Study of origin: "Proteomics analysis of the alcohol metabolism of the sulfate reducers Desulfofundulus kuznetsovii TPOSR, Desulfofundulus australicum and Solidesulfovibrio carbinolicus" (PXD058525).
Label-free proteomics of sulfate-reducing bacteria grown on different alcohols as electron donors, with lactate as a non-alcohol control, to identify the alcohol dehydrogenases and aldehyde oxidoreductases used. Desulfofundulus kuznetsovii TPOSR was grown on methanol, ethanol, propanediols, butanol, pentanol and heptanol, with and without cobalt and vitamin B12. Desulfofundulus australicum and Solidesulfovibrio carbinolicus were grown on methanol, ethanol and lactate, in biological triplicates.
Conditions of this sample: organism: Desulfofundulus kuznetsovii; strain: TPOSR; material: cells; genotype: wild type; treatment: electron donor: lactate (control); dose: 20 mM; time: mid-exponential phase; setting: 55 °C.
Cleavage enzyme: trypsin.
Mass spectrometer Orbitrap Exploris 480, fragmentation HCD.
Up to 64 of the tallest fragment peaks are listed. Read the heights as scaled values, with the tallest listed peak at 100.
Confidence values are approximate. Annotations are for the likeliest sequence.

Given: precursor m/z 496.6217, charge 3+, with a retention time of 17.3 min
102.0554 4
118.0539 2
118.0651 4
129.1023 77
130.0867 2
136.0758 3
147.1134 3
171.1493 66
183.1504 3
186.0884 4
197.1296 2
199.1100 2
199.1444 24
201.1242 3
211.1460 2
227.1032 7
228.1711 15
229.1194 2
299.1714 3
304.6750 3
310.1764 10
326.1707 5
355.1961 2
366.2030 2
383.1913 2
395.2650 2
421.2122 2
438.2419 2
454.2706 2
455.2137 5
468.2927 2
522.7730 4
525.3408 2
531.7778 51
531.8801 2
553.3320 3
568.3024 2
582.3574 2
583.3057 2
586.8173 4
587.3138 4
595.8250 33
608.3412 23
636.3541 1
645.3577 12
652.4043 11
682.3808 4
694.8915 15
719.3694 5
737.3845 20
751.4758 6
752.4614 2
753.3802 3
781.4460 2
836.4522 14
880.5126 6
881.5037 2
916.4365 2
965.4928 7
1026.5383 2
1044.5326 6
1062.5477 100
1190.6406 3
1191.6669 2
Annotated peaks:
mz,ion
147.1134,y1 +K
310.1764,y2 +Y
608.3412,y5 +LGQ
304.6750,y5(2+)
737.3845,y6 +E
836.4522,y7 +V
965.4928,y8 +E
1062.5477,y9 +P
531.7778,y9(2+)
1190.6406,y10 +K
595.8250,y10(2+)
645.3577,y11(2+) +V
694.8915,y12(2+) +V
199.1444,b2 +VV
652.4043,b6
751.4758,b7 +V
880.5126,b8 +E
129.1023,y1-H2O
130.0867,y1-NH3
421.2122,y3-NH3
719.3694,y6-H2O
1044.5326,y9-H2O
522.7730,y9-H2O(2+)
586.8173,y10-H2O(2+)
587.3138,y10-NH3(2+)
636.3541,y11-H2O(2+)
171.1493,a2
186.0884,int GQ
199.1100,int PE-CO
201.1242,int EV-CO
227.1032,int PE
228.1711,int VK
229.1194,int EV
299.1714,int LGQ
326.1707,int PEV
355.1961,int KPE
455.2137,int PEVE
568.3024,int PEVEL
102.0554,immonium E
136.0758,immonium Y
First choice: VVVKPEVELGQYK
P(correct): 99%
Mods: none
Elemental formula: C69H114N16O20
Monoisotopic mass: 1486.8395 Da
Share of listed intensity explained: 91%
Protein match: Trigger factor (tig, A0A1M6IYP4)
Precursor neutral mass: 1486.843 Da
Order taken from the database: L9-Q11